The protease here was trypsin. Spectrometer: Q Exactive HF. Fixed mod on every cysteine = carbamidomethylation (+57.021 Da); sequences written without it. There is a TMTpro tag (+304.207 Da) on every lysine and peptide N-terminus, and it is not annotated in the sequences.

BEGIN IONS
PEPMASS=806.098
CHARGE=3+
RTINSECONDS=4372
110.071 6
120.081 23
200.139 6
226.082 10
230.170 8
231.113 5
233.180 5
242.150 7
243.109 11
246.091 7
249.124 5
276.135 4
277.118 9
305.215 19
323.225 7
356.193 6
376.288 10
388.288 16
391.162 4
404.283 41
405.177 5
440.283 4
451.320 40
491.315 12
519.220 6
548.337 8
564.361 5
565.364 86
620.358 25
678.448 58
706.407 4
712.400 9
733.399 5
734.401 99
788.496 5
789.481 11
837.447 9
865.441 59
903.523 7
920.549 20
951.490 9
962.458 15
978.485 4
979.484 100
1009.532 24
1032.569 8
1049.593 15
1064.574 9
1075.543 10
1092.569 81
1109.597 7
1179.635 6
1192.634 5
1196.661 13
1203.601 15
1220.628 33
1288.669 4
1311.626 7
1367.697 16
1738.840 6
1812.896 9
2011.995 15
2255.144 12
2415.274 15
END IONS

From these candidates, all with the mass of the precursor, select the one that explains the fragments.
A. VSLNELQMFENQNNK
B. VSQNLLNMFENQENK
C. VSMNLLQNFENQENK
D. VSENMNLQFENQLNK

Select D (VSENMNLQFENQLNK). b and y ions with a match: 5 for A, 4 for B, 4 for C and 16 for D.

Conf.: 99%
Ions assigned:
ion	m/z
y1	451.32
y2	565.36
y3	678.45
y5	920.55
y6	1049.59
y7	1196.66
b1	404.28
b2	491.32
b3	620.36
b4	734.40
b5	865.44
b6	979.48
b7	1092.57
b8	1220.63
b9	1367.70
b12	1738.84
y2-NH3	548.34
y4-H2O	788.50
y4-NH3	789.48
y5-NH3	903.52
y6-NH3	1032.57
y7-NH3	1179.64
b6-NH3	962.46
b7-NH3	1075.54
b8-NH3	1203.60
a1	376.29
a4	706.41
a5	837.45
a6	951.49
a7	1064.57
a8	1192.63
LQ internal	242.15
NQ internal	243.11
NM internal	246.09
FE-CO internal	249.12
QF internal	276.14
FE internal	277.12
NLQ internal	356.19
FEN internal	391.16
QFE internal	405.18
QFEN internal	519.22
imm. F	120.08
cleaved tag	305.22